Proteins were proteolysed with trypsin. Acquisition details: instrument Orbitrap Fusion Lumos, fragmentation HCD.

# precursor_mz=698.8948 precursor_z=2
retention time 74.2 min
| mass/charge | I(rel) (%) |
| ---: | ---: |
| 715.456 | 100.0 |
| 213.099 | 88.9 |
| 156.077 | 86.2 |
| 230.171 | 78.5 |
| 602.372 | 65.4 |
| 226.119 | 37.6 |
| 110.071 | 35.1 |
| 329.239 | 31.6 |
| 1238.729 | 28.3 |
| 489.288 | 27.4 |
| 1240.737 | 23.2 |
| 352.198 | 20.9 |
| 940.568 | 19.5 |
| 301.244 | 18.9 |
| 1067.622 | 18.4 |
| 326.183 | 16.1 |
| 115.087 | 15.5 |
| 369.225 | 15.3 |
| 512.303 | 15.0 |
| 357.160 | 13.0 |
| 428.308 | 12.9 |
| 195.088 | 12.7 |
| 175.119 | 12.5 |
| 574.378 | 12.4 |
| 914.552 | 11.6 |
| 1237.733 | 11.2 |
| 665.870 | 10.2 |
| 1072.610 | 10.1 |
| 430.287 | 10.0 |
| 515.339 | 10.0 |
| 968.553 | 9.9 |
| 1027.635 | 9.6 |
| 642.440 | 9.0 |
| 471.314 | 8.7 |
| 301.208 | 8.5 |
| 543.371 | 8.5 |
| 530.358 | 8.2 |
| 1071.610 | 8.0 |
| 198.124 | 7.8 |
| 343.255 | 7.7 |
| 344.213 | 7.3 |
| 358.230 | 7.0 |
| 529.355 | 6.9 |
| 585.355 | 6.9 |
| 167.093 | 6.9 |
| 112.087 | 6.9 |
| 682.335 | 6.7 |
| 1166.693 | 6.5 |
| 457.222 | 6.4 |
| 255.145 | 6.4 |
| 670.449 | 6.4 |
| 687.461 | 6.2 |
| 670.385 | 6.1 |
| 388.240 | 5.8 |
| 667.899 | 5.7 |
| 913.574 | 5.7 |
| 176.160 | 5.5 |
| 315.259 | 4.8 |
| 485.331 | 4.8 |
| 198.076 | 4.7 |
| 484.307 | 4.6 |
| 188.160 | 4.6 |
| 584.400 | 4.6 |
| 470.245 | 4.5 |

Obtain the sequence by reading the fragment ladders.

Charge 2+ and m/z 698.8948 put the neutral mass of the precursor at 1395.775 Da.

y ladder, read from the C-terminal end, beginning with water plus a proton (19.018):
y1 156.077: +137.059 = H
y2 213.099: +57.022 = G
y3 326.183: +113.084 = L/I
y4 457.222: +131.039 = M
y6 682.335: +225.113 = a gap that could be P + Q
Gap between the last y ion and the whole peptide (MH+): 714.45 = residues left unassigned

b ladder from the N-terminus, baseline proton = 1.007:
b1 301.208: +300.201 = A with the terminal +229.16
b2 388.240: +87.032 = S
b3 489.288: +101.048 = T
b4 602.372: +113.084 = L/I
b5 715.456: +113.084 = L/I
b7 940.568: +225.112 = a gap that could be P + Q
b8 1071.610: +131.042 = M
Remainder from the last b ion to MH+ minus water: 307.16 = residues left unassigned

So far the sequence reads [TMT6plex]-ASTLL[gap 225.112]MLGH, with masses in place of the unread parts. L = Leu or Ile.

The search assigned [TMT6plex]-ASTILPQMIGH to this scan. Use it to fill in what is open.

225.112 Da is PQ, whose residues add up to 225.111.
Its calculated mass is 1395.775 Da, and the precursor gives 1395.775.

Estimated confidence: 99%
Matched peaks:
y1 156.077
y2 213.099
y3 326.183
y4 457.222
y6 682.335
b1 301.208
b2 388.240
b3 489.288
b4 602.372
b5 715.456
b7 940.568
b8 1071.610
y2-H2O 195.088
b9-H2O 1166.693
a4 574.378
a5 687.461
internal-PQ-CO 198.124
internal-PQ 226.119
internal-PQM 357.160
internal-LPQM 470.245
imm(H) 110.071
tag ion 230.171
b8 13C 1072.610